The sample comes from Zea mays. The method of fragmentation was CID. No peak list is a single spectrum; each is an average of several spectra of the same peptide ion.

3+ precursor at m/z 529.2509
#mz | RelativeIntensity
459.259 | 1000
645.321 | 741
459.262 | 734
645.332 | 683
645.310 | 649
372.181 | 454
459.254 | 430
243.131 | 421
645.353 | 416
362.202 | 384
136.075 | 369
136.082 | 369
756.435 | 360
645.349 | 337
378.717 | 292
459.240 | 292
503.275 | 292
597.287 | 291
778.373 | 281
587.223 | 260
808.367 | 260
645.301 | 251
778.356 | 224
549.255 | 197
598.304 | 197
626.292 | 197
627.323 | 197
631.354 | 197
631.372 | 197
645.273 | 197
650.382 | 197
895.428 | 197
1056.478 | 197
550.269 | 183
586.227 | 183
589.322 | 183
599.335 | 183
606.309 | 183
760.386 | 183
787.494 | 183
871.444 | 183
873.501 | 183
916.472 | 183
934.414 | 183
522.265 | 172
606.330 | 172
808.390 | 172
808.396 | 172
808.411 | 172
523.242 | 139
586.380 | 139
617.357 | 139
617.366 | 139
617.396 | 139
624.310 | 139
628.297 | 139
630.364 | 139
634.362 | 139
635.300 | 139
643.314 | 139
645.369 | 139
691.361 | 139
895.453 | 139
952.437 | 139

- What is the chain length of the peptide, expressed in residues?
  14 residues in total.

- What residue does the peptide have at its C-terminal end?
  That is lysine (K).

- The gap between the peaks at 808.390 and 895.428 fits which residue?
  Measured gap 87.038 versus residue mass 87.032: a match to serine (S).

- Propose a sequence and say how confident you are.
  LEEVYGSYDAPSQK, probability 99%

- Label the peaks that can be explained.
  136.075 = immonium Y; 243.131 = b2; 362.202 = y3; 372.181 = b3; 459.254 = y4; 523.242 = prec-H2O+++; 549.255 = y10-H2O++; 627.323 = y6-H2O; 628.297 = y6-NH3; 645.321 = y6; 778.356 = b7; 808.390 = y7; 895.428 = y8; 934.414 = y9-H2O; 952.437 = y9; 1056.478 = b9

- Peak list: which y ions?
  y3, y4, y6, y7, y8 and y9.